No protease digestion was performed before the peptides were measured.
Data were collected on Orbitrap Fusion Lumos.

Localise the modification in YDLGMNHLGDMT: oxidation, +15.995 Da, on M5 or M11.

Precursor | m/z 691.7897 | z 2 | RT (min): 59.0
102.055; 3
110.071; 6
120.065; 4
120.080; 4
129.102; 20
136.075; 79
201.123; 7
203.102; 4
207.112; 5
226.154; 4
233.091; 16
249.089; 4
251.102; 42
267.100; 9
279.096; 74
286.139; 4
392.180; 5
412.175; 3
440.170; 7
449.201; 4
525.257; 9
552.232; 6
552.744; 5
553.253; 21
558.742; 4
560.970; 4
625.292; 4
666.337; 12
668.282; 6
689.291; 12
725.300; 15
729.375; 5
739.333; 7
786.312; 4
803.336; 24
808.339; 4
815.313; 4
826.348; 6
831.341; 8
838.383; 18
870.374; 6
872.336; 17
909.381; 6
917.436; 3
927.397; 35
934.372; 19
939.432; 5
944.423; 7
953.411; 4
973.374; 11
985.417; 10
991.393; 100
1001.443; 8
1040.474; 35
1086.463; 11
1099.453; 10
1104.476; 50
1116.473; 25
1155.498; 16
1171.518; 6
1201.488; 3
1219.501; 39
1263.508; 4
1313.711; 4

The site turns out to be M11: YDLGMNHLGDM[Oxidation]T. A modification at M11 accounts for y6 at 689.291, y7 at 803.336 and b10 at 1116.473, whereas one at M5 does not.

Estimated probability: 0.99
Fragment assignments:
- 120.065: y1
- 267.100: y2
- 552.232: y5
- 689.291: y6
- 803.336: y7
- 934.372: y8
- 991.393: y9
- 1104.476: y10
- 552.744: y10^2+
- 1219.501: y11
- 279.096: b2
- 392.180: b3
- 449.201: b4
- 831.341: b7
- 944.423: b8
- 1001.443: b9
- 1116.473: b10
- 558.742: b10^2+
- 1263.508: b11
- 102.055: y1-H2O
- 203.102: y2-CH4SO
- 249.089: y2-H2O
- 625.292: y6-CH4SO
- 739.333: y7-CH4SO
- 786.312: y7-NH3
- 870.374: y8-CH4SO
- 973.374: y9-H2O
- 1040.474: y10-CH4SO
- 1086.463: y10-H2O
- 1155.498: y11-CH4SO
- 1201.488: y11-H2O
- 927.397: b8-NH3
- 1099.453: b10-NH3
- 251.102: a2
- 286.139: internal DLG
- 440.170: internal GMNH
- 110.071: immonium H
- 136.075: immonium Y